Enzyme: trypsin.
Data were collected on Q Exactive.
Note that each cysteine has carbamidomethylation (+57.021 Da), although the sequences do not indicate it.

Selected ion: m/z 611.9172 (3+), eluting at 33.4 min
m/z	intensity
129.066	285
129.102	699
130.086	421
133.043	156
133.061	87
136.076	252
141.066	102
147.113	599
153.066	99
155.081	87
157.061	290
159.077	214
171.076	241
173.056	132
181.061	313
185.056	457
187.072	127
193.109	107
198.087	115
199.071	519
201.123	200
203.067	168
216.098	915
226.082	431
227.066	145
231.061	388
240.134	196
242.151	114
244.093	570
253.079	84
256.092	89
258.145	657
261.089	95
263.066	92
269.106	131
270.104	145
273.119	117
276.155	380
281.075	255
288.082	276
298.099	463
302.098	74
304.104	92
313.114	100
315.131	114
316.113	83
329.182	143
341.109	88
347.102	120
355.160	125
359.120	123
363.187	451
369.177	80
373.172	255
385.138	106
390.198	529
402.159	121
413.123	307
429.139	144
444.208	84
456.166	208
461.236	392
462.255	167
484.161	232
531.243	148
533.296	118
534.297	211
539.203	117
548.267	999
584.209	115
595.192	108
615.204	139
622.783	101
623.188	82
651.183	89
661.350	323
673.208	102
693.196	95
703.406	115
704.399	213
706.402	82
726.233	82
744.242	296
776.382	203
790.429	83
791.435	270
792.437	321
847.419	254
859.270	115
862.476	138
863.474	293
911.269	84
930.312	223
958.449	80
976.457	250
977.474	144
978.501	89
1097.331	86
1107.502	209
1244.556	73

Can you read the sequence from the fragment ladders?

For the precursor at m/z 611.9172 in charge state 3+, the neutral mass is 1832.730 Da.

Take water plus a proton (19.018) as the start and read the y series from the C-terminus:
y1 147.113: +128.095 = K
y2 276.155: +129.042 = E
y3 390.198: +114.043 = N
y4 461.236: +71.038 = A
y5 548.267: +87.031 = S
y6 661.350: +113.083 = L/I
y7 776.382: +115.032 = D
y8 847.419: +71.037 = A
y9 976.457: +129.038 = E
y10 1107.502: +131.045 = M
y11 1244.556: +137.054 = H
Last y ion to MH+: 589.18 = a stretch that the mass alone does not identify

The b ions, taken from the N-terminus, build up from a proton (1.007):
b2 244.093: +243.086 = maybe D + Q, or E + N, or G + W; order not shown
b3 315.131: +71.038 = A

Across the two ladders, b 315.131 to the complement of y 1244.556: 275.06 = maybe C(+57.02) + D; order not shown

Together the steps give [243.086]A[275.06]HMEADLSANEK, with each open stretch written as its mass. L stands for leucine or isoleucine, which have the same mass.

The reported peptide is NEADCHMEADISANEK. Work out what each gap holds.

243.086 Da is NE, whose residues add up to 243.086.
275.06 Da is DC(cam), whose residues add up to 275.058.
Its calculated mass is 1832.731 Da, and the precursor gives 1832.730.

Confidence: secure
Peak annotations: 548.267 y5, 216.098 a2, 129.102 y1-H2O, 258.145 y2-H2O, 147.113 y1, 244.093 b2, 390.198 y3, 298.099 internal-CH, 226.082 b2-H2O, 130.086 y1-NH3, 461.236 y4, 276.155 y2, 661.350 y6, 413.123 internal-DCH, 373.172 y3-NH3, 847.419 y8, 976.457 y9, 484.161 internal-ADCH, 159.077 internal-SA, 1107.502 y10, 776.382 y7, 201.123 internal-IS, 133.043 imm(C(cam)), 531.243 y5-NH3, 270.104 internal-CH-CO, 227.066 b2-NH3, 429.139 internal-CHM, 269.106 internal-HM, 187.072 internal-AD, 402.159 internal-SANE, 347.102 internal-ADC, 273.119 internal-SAN, 315.131 b3, 141.066 internal-SA-H2O, 622.783 y11 2+, 261.089 internal-ME, 444.208 y4-NH3, 316.113 internal-EAD, 958.449 y9-H2O, 1244.556 y11